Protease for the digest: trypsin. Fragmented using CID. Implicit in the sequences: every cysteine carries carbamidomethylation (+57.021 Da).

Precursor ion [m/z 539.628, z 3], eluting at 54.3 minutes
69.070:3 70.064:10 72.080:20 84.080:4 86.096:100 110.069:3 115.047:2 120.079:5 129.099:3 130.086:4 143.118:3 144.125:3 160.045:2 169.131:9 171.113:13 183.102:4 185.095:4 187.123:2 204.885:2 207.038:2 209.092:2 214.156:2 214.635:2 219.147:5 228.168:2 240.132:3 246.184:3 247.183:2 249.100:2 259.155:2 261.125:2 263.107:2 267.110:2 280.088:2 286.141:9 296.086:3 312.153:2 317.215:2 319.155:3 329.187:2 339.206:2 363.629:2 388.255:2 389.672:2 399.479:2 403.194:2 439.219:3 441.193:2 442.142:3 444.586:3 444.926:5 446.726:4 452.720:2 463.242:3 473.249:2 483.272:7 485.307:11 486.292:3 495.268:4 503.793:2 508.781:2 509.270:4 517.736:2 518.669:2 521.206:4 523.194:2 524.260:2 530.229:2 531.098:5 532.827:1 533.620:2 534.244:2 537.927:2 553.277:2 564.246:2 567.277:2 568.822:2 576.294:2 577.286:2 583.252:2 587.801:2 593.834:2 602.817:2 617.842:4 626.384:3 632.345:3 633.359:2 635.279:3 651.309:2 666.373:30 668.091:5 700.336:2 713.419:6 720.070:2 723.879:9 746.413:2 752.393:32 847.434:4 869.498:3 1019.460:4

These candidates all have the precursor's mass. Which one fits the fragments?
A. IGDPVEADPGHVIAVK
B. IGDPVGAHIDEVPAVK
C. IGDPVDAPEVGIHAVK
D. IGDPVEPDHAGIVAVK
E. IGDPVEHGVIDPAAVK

The answer is IGDPVEHGVIDPAAVK, option E. For the b and y ions, the match counts are 9 for A, 8 for B, 8 for C, 9 for D and 15 for E.

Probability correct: 0.99
Ions assigned: y2 (246.184); y3 (317.215); y4 (388.255); y5 (485.307); y7 (713.419); y9 (869.498); y10++ (503.793); y12++ (617.842); y13++ (666.373); y14++ (723.879); y15++ (752.393); b2 (171.113); b3 (286.141); b8++ (403.194); b10++ (509.270); y1-NH3 (130.086); y2-H2O (228.168); y10-NH3++ (495.268); a2 (143.118); precursor-H2O+++ (533.620); internal PAA (240.132); internal EH-H2O (249.100); internal EH (267.110); internal DPV (312.153); immonium P (70.064); immonium V (72.080); immonium K-NH3 (84.080); immonium L/I (86.096); immonium H (110.069)